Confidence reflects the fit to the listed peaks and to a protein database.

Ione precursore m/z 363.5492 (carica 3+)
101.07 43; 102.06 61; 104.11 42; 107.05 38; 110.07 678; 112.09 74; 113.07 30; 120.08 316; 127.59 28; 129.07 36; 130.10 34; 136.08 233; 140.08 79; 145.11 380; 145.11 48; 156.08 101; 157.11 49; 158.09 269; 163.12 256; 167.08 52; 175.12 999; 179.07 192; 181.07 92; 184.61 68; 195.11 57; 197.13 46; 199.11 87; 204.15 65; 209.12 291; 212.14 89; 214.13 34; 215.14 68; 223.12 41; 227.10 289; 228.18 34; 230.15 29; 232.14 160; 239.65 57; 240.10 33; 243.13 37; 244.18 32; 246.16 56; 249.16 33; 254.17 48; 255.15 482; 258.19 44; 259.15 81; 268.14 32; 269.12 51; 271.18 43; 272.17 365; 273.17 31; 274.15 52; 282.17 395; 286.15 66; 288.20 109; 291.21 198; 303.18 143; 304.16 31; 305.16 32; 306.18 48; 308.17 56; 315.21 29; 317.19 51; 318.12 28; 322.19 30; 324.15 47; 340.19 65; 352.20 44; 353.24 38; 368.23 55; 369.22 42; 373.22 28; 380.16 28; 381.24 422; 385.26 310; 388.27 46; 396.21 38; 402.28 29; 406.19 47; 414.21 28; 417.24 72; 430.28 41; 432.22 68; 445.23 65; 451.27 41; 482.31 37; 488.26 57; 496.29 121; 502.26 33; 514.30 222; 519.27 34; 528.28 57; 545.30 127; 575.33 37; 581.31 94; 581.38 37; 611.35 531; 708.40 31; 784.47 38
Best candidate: (+144.10)-HVPPELPR, probability 99%
PTMs: an iTRAQ 4-plex tag on the N-terminus
Error: -0.2 ppm
Explained intensity: 57%
Neutral mass: 1087.626 Da
Peak annotations: 102.06 Imm-E | 110.07 Imm-H | 112.09 Imm-R-NH3 | 145.11 intact tag | 157.11 y_1-H2O | 158.09 y_1-NH3 | 175.12 y_1 | 195.11 internal PP | 197.13 internal VP | 199.11 internal PE-CO | 215.14 internal EL-CO | 227.10 internal PE | 239.65 b_3++ | 243.13 internal EL | 254.17 a_1 | 255.15 y_2-NH3 | 272.17 y_2 | 282.17 b_1 | 306.18 y_5++ | 324.15 internal PPE | 340.19 internal PEL | 353.24 a_2 | 368.23 y_3-NH3 | 381.24 b_2 | 385.26 y_3 | 496.29 y_4-H2O | 514.30 y_4 | 611.35 y_5 | 708.40 y_6

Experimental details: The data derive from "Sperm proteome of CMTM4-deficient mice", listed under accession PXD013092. Organism(s): Mus musculus. Sample conditions: material: sperm; itraq mix: Cmtm4 knockout and wild type. Enzyme: trypsin. The experiment used Q Exactive as its mass spectrometer.